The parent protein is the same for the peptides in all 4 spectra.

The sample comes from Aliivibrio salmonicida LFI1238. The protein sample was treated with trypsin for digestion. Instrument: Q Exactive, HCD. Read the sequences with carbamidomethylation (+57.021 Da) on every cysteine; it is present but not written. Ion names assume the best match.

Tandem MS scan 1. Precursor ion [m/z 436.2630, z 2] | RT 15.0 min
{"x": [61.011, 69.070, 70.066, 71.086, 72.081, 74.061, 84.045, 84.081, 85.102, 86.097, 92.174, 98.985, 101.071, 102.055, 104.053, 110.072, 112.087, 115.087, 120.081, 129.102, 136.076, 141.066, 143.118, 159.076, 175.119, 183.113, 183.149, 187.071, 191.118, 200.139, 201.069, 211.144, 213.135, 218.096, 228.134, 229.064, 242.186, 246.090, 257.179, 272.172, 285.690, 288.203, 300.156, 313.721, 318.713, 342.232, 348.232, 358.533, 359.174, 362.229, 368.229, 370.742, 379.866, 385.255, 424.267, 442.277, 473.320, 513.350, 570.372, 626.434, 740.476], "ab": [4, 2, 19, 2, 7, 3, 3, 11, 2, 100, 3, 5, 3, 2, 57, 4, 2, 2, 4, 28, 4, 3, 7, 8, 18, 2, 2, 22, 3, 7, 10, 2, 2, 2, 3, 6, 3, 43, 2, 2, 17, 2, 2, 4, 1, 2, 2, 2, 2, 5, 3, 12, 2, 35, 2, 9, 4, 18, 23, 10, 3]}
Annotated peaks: 175.119 (y1), 288.203 (y2), 385.255 (y3), 513.350 (y4), 257.179 (y4^2+), 626.434 (y5), 313.721 (y5^2+), 740.476 (y6), 370.742 (y6^2+), 246.090 (b2), 359.174 (b3), 368.229 (y3-NH3), 362.229 (y6-NH3^2+), 229.064 (b2-NH3), 218.096 (a2), 183.149 (PI-CO internal), 200.139 (NI-CO internal), 211.144 (PI internal), 228.134 (NI internal), 242.186 (IK internal), 70.066 (imm P), 84.081 (imm K-NH3), 86.097 (imm L/I), 104.053 (imm M), 112.087 (imm R-NH3)
Candidate: MNIKPIR, probability 99%

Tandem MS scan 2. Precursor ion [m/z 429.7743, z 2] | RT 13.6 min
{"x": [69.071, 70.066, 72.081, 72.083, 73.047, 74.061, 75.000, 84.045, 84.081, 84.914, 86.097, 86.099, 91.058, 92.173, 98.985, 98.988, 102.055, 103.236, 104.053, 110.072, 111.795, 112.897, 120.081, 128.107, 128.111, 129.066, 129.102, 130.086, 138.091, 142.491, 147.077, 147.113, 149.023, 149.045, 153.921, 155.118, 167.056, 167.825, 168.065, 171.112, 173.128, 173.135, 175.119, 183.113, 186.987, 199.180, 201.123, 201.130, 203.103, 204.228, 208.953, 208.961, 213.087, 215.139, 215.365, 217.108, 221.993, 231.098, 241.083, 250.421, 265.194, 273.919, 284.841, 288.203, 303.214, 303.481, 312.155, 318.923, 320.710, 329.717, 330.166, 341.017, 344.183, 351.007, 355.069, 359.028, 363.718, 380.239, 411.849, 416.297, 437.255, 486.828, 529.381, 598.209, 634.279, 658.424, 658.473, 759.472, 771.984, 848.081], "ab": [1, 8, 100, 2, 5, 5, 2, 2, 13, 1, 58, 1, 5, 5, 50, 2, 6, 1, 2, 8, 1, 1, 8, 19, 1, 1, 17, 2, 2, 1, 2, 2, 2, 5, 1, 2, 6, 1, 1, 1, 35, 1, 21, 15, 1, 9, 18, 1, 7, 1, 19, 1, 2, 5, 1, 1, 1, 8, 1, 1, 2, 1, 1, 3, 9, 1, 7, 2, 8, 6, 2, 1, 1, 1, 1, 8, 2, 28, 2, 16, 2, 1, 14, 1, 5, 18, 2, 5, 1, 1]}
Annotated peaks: 175.119 (y1), 303.214 (y2), 416.297 (y3), 529.381 (y4), 265.194 (y4^2+), 658.424 (y5), 329.717 (y5^2+), 759.472 (y6), 380.239 (y6^2+), 201.123 (b2), 330.166 (b3), 320.710 (y5-H2O^2+), 183.113 (b2-H2O), 312.155 (b3-H2O), 173.128 (a2), 203.103 (TE-CO internal), 213.087 (TE-H2O internal), 231.098 (TE internal), 344.183 (TEI internal), 72.081 (imm V), 74.061 (imm T), 84.045 (imm E-H2O), 84.081 (imm K-NH3), 86.097 (imm L/I), 102.055 (imm E)
Candidate: VTEILKR, probability 99%

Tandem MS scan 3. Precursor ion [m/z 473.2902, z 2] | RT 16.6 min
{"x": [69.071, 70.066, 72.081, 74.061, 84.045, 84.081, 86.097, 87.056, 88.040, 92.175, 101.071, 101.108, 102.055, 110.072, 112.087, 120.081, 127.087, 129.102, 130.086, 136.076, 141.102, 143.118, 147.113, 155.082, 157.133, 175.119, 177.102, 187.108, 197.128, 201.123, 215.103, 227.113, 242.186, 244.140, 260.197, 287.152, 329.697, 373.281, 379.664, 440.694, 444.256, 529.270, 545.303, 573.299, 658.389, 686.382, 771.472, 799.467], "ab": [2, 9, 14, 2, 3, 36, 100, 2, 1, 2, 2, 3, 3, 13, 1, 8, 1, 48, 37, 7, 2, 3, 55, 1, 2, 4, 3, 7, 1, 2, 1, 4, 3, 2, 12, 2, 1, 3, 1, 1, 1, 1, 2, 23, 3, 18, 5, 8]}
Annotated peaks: 147.113 (y1), 260.197 (y2), 373.281 (y3), 244.140 (b2), 444.256 (b4), 573.299 (b5), 287.152 (b5^2+), 686.382 (b6), 799.467 (b7), 129.102 (y1-H2O), 130.086 (y1-NH3), 242.186 (y2-H2O), 227.113 (b2-NH3), 545.303 (a5), 658.389 (a6), 771.472 (a7), 201.123 (VT internal), 72.081 (imm V), 74.061 (imm T), 84.045 (imm E-H2O), 84.081 (imm K-NH3), 86.097 (imm L/I), 101.108 (imm K), 102.055 (imm E), 112.087 (imm R-NH3)
Candidate: SRVTEILK, probability 99%

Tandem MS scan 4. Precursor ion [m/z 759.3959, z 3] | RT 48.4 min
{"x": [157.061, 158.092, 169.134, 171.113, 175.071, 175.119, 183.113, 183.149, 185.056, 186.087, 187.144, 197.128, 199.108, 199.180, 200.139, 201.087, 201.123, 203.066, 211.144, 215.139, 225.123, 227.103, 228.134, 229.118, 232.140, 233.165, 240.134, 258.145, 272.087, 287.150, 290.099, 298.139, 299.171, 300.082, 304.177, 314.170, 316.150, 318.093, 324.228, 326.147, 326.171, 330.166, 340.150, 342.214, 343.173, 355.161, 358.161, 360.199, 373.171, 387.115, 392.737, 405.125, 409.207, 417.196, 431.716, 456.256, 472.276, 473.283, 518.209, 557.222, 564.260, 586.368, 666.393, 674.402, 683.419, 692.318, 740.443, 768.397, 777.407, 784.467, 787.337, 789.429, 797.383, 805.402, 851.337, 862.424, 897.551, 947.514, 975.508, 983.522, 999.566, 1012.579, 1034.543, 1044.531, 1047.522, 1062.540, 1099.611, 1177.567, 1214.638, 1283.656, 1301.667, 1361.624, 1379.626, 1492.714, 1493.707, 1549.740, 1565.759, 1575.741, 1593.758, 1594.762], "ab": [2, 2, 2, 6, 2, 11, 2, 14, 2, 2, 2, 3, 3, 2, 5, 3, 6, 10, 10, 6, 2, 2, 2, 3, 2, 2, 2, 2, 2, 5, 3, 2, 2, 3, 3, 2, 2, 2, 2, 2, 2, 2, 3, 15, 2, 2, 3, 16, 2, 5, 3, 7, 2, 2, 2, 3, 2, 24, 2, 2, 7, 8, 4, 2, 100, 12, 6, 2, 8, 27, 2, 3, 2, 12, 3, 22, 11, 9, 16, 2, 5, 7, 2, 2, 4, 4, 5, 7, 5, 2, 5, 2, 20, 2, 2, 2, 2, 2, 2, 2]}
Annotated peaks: 175.119 (y1), 360.199 (y3), 473.283 (y4), 586.368 (y5), 683.419 (y6), 342.214 (y6^2+), 784.467 (y7), 392.737 (y7^2+), 897.551 (y8), 1012.579 (y9), 1099.611 (y10), 1214.638 (y11), 1301.667 (y12), 304.177 (b2), 564.260 (b4), 692.318 (b5), 805.402 (b6), 862.424 (b7), 431.716 (b7^2+), 975.508 (b8), 1062.540 (b9), 1177.567 (b10), 1379.626 (b12), 1492.714 (b13), 1593.758 (b14), 797.383 (b14^2+), 158.092 (y1-NH3), 343.173 (y3-NH3), 456.256 (y4-NH3), 666.393 (y6-NH3), 1283.656 (y12-H2O), 287.150 (b2-NH3), 1044.531 (b9-H2O), 1361.624 (b12-H2O), 1575.741 (b14-H2O), 777.407 (a6), 947.514 (a8), 1034.543 (a9), 1565.759 (a14), 171.113 (LG internal), 175.071 (SD-CO internal), 183.113 (LS-H2O internal), 183.149 (PI-CO internal), 185.056 (SD-H2O internal), 186.087 (GQ internal), 187.144 (LT-CO internal), 197.128 (LT-H2O internal), 199.108 (TP internal), 201.123 (LS internal), 203.066 (SD internal), 211.144 (PI internal), 215.139 (LT internal), 229.118 (DL internal), 240.134 (GLS-H2O internal), 258.145 (GLS internal), 272.087 (SDS-H2O internal), 290.099 (SDS internal), 298.139 (LSD-H2O internal), 299.171 (QLG internal), 300.082 (DSD-H2O internal), 316.150 (LSD internal), 318.093 (DSD internal), 324.228 (PIL internal), 330.166 (DLT internal), 373.171 (GLSD internal), 405.125 (SDSD internal), 417.196 (SDLT internal), 1493.707 (b13 M+1), 1594.762 (b14 M+1)
Candidate: FRMEQLGLSDSDLTPILGQR, probability 99%

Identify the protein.
DNA-binding protein (VSAL_I1284, B6EK19).

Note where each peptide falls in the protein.
MNIKPIR (1-7), FRMEQLGLSDSDLTPILGQR (66-85), SRVTEILK (86-93), VTEILKR (88-94).

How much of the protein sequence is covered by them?
The coverage comes to 36 of 125 residues, or 29%.